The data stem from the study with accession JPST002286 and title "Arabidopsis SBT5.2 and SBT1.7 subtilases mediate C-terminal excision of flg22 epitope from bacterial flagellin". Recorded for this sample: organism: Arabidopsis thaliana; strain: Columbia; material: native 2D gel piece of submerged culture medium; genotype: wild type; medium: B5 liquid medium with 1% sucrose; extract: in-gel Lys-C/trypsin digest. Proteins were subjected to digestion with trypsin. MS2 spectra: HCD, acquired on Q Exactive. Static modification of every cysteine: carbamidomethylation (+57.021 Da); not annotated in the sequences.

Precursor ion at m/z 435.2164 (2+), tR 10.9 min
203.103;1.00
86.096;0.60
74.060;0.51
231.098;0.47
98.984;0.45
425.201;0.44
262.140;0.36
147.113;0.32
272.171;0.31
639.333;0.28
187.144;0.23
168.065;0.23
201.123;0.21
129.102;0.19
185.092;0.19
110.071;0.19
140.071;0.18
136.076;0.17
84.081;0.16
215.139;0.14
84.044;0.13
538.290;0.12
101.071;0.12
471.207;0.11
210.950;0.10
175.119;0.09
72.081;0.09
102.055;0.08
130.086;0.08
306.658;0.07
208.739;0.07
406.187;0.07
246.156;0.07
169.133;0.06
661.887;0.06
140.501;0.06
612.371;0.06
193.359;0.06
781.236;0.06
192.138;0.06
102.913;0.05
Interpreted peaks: {"74.060": "a1", "84.044": "immonium E-H2O", "84.081": "immonium K-NH3", "86.096": "immonium L/I", "102.055": "immonium E", "129.102": "y1-H2O", "130.086": "y1-NH3", "136.076": "immonium Y", "147.113": "y1", "187.144": "internal TI-CO", "203.103": "a2", "215.139": "internal TI", "231.098": "b2", "262.140": "y2", "425.201": "y3", "538.290": "y4", "639.333": "y5"}
Top candidate: TETIYDK 99%
Molecular formula: C38H60N8O15
Theoretical neutral mass: 868.4178 Da
Share of listed intensity explained: 64%
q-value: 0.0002
Precursor neutral mass: 868.418 Da
Order not shown by the fragments: T1-E2